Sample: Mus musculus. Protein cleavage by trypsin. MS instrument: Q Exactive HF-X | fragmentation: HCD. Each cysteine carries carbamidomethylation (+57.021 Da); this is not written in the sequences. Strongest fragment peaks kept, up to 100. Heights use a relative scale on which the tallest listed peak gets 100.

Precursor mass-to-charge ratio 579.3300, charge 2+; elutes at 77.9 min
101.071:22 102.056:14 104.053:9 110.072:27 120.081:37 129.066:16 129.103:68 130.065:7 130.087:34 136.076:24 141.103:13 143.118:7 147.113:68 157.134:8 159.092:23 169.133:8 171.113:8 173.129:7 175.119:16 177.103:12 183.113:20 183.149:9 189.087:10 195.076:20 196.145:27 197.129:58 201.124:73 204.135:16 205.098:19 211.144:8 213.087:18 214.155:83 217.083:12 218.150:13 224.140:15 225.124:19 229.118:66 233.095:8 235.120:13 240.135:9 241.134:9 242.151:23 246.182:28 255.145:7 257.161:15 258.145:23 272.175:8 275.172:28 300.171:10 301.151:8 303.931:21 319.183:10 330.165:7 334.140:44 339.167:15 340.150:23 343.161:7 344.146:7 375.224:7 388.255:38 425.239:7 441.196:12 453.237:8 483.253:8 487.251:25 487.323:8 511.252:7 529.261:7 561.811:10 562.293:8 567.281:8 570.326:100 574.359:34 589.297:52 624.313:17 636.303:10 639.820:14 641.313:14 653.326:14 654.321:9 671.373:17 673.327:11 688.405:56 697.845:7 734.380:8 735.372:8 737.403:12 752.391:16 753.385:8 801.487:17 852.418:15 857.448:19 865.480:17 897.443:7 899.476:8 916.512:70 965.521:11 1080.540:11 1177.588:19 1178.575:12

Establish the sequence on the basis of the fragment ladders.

The neutral mass calculated from the precursor m/z 579.3300 and charge 2+ is 1156.645 Da.

The y series is read from the C-terminus and starts from water plus a proton (19.018):
y1 147.113: +128.095 = K
y2 275.172: +128.059 = Q
y3 388.255: +113.083 = L/I
y4 487.323: +99.068 = V
y5 574.359: +87.036 = S
y6 688.405: +114.046 = N
y7 801.487: +113.082 = L/I
y8 916.512: +115.025 = D
Going from the last y ion to the whole peptide (MH+): 241.14 = perhaps L/I + Q (order unknown)

Putting the steps together: [241.14]DLNSVLQK. This is not a full sequence. Leu and Ile weigh the same, so both are written L.

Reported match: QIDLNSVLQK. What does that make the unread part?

QI accounts for the 241.14 gap (calc. 241.143).
Its calculated mass is 1156.645 Da, and the precursor gives 1156.645.

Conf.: secure, 99%
Assignments: 101.07 -> a_1, 129.10 -> y_1-H2O, 130.09 -> y_1-NH3, 147.11 -> y_1, 214.16 -> a_2, 224.14 -> b_2-H2O, 225.12 -> b_2-NH3, 242.15 -> b_2, 257.16 -> y_2-H2O, 258.15 -> y_2-NH3, 275.17 -> y_2, 301.15 -> internal NSV, 339.17 -> b_3-H2O, 340.15 -> b_3-NH3, 343.16 -> internal DLN, 388.26 -> y_3, 453.24 -> b_4-NH3, 487.32 -> y_4, 567.28 -> b_5-NH3, 570.33 -> precursor-H2O^2+, 574.36 -> y_5, 653.33 -> b_6-H2O, 671.37 -> y_6-NH3, 688.41 -> y_6, 752.39 -> b_7-H2O, 753.39 -> b_7-NH3, 801.49 -> y_7, 865.48 -> b_8-H2O, 899.48 -> y_8-NH3, 916.51 -> y_8
Another precursor seems to contribute: LDIDTPDIDIHGPEGK [z=3] - 204.14 -> y_2, 229.12 -> b_2, 487.25 -> y_5, 624.31 -> y_6, 852.42 -> y_8, 1080.54 -> y_10, 1177.59 -> y_11